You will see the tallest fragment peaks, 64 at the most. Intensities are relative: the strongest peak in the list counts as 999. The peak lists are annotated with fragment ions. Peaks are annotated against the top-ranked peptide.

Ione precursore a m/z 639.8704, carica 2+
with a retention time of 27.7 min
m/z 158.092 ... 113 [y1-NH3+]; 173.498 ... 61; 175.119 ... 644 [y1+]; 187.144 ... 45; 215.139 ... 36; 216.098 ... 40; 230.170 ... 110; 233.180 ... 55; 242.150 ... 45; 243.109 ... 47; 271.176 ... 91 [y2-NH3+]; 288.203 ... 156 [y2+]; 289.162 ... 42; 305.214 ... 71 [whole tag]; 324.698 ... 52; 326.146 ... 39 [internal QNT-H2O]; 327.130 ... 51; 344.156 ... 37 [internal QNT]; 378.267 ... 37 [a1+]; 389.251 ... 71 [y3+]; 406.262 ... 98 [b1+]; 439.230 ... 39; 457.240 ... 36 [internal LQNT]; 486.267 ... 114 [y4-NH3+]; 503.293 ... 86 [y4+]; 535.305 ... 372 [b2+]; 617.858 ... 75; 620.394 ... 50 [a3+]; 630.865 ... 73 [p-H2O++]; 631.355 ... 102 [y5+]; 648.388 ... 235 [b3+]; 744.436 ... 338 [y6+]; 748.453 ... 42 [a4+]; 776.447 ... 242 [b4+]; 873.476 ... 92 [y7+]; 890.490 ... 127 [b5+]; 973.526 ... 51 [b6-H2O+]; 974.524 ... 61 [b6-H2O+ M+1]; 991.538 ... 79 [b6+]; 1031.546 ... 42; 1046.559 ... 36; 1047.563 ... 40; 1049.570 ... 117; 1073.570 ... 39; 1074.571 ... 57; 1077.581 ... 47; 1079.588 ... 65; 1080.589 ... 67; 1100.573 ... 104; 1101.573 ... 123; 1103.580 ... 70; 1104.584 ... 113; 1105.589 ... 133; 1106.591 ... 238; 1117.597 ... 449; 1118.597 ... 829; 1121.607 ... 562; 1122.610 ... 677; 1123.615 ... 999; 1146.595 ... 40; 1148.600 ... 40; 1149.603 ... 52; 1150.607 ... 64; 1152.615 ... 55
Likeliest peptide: (tmtpro)-TELQNTLR
Estimated confidence: 99%
Modifications: a TMTpro tag on the N-terminus
Calculated monoisotopic mass: 1277.7264 Da
Precursor error: -0.1 ppm
Intensity explained: 38%
Backbone bonds with an ion: 7 of 7
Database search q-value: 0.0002
Measured neutral mass: 1277.726 Da

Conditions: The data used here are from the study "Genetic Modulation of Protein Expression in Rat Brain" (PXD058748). Sample source (organism): Rattus norvegicus. The digesting enzyme was trypsin. The mass spectrometer used was Orbitrap Fusion, with HCD as the fragmentation method.